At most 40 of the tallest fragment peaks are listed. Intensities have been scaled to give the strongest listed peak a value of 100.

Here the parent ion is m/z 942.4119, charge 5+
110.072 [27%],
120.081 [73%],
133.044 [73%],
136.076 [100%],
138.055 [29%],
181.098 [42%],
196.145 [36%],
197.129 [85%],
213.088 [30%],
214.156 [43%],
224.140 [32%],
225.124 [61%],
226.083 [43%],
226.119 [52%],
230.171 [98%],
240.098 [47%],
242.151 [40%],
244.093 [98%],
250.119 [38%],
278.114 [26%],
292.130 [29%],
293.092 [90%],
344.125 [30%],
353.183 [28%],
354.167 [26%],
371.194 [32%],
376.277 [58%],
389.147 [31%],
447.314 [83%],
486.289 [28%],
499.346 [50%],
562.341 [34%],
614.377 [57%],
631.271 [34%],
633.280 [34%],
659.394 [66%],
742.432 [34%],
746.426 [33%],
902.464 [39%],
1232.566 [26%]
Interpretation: unknown

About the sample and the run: The sample derives from Mus musculus. Sample details: strain: C57BL/6J; material: pancreatic islets.